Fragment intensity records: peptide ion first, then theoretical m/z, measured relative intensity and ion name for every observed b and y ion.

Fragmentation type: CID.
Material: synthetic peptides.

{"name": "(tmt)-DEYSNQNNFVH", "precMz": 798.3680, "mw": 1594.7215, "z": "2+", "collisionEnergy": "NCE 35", "ions": {"255.145": [8, "y2"],"345.197": [10, "b1"],"402.214": [5, "y3"],"474.240": [14, "b2"],"516.257": [4, "y4"],"630.299": [5, "y5"],"637.303": [28, "b3"],"724.335": [16, "b4"],"758.358": [3, "y6"],"838.378": [18, "b5"],"872.401": [4, "y7"],"959.433": [5, "y8"],"966.437": [27, "b6"],"1080.479": [20, "b7"],"1122.496": [6, "y9"],"1194.522": [27, "b8"],"1251.539": [8, "y10"],"1341.591": [47, "b9"],"1440.659": [100, "b10"]}}

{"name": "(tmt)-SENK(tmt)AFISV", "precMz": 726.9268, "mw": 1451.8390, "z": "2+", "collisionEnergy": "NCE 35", "ions": {"317.202": [1, "b1"],"446.245": [6, "b2"],"459.276": [6, "b4^2+"],"494.795": [14, "b5^2+"],"560.288": [2, "b3"],"568.829": [66, "y8^2+"],"624.871": [100, "b7^2+"],"668.387": [46, "b8^2+"],"893.566": [2, "y6"],"917.546": [2, "b4"],"988.583": [2, "b5"],"1007.609": [6, "y7"],"1135.651": [2, "b6"],"1136.651": [3, "y8"]}}

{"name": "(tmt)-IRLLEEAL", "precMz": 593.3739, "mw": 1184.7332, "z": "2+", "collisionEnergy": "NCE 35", "ions": {"203.139": [2, "y2"],"343.254": [2, "b1"],"363.265": [5, "b4^2+"],"427.787": [35, "b5^2+"],"461.224": [1, "y4"],"492.308": [100, "b6^2+"],"499.355": [3, "b2"],"527.827": [67, "b7^2+"],"574.308": [18, "y5"],"612.439": [2, "b3"],"725.523": [5, "b4"],"843.493": [6, "y7"],"854.566": [9, "b5"],"983.609": [14, "b6"],"1054.646": [7, "b7"]}}

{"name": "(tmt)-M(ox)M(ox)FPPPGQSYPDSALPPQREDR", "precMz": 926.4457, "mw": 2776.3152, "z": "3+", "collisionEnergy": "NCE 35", "ions": {"449.230": [22, "y7^2+"],"584.807": [100, "y10^2+"],"897.454": [22, "y7"],"908.435": [22, "y16^2+"],"1054.014": [22, "y19^2+"],"1127.548": [11, "y20^2+"],"1201.066": [22, "y21^2+"],"1244.596": [11, "b20^2+"],"1302.109": [56, "b21^2+"],"1609.723": [22, "b12"]}}